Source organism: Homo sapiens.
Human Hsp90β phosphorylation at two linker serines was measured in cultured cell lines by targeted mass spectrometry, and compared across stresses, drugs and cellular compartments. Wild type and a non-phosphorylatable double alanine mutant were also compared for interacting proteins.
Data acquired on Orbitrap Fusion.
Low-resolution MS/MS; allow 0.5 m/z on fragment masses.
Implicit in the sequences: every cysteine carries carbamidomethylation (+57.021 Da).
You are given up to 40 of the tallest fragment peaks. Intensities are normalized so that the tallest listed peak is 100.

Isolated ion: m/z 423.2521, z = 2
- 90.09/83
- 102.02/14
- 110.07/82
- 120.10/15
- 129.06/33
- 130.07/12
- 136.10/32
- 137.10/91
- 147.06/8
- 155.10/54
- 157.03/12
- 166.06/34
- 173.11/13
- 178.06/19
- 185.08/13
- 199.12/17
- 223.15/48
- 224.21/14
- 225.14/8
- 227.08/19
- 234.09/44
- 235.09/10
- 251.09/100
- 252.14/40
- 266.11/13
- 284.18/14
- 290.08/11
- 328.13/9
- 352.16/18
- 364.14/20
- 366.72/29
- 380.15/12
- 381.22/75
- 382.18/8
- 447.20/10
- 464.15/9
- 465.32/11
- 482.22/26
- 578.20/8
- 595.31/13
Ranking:
1) LHITEPK(+8) | 99%
Molecular formula: C32[13C]6H64N8[15N]2O11
Monoisotopic mass: 844.4898 Da
Precursor mass error: -0.2 ppm
Protein: Obscurin (OBSCN, Q5VST9)
Taxon: Homo sapiens
Neutral mass: 844.490 Da
Residues whose order the peaks leave open: E5-P6
Peak assignments: y1 = 155.10, y3 = 381.22, y4 = 482.22, y5 = 595.31, y6²⁺ = 366.72, b2 = 251.09, b4 = 465.32, y1-H2O = 137.10, y2-H2O = 234.09, b4-H2O = 447.20, a2 = 223.15, b3 or y3-NH3 = 364.14, H immonium = 110.07, y3 M+1 = 382.18